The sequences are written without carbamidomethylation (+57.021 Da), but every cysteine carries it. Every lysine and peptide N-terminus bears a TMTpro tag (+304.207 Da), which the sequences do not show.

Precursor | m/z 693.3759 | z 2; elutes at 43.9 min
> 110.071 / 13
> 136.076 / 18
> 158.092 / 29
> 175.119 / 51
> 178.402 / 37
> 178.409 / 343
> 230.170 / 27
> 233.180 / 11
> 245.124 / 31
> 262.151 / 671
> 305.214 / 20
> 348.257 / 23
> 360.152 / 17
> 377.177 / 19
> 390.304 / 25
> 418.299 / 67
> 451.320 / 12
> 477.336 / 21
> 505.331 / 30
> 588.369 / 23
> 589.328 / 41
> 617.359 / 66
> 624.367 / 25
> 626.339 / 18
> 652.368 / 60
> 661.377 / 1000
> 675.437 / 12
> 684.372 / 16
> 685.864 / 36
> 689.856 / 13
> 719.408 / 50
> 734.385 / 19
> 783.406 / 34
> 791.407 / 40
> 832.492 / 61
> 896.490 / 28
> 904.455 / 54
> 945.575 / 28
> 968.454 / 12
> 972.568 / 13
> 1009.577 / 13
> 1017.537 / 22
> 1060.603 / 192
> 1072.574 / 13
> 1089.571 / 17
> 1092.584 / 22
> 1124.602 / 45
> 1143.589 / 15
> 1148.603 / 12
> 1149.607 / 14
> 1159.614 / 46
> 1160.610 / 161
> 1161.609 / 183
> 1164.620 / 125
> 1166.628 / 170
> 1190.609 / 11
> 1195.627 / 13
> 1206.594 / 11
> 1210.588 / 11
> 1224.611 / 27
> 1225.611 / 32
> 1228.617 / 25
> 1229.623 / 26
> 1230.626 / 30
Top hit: LSM[Oxidation]MLLDSR
Estimated confidence: confident, 99%
Modified residues: oxidation on M3 | Formula: C52[13C]7H105N13[15N]2O18S2 | Calculated mass: 1384.7379 Da | Mass error: -0.5 ppm | Share of listed intensity explained: 61% | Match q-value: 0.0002 | Taxon: Homo sapiens | Observed mass: 1384.737 Da | Order taken from the database: none
Peaks accounted for: 175.12 y1, 262.15 y2, 377.18 y3, 734.39 y6, 968.45 y8, 418.30 b1, 505.33 b2, 652.37 b3, 783.41 b4, 896.49 b5, 1009.58 b6, 1124.60 b7, 158.09 y1-NH3, 245.12 y2-NH3, 360.15 y3-NH3, 904.46 y8-CH4SO, 588.37 b3-CH4SO, 719.41 b4-CH4SO, 832.49 b5-CH4SO, 945.58 b6-CH4SO, 1060.60 b7-CH4SO, 390.30 a1, 477.34 a2, 624.37 a3, 661.38 precursor-CH4SO 2+, 684.37 precursor-H2O 2+, 305.21 whole tag

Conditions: Species sampled: Homo sapiens. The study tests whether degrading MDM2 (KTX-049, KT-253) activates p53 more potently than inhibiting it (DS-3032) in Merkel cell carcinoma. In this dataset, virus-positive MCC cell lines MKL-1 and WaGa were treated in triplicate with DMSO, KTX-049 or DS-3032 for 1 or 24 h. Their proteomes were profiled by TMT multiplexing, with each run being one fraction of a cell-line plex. The protease here was trypsin. Fragmentation: HCD; instrument: Orbitrap Fusion Lumos.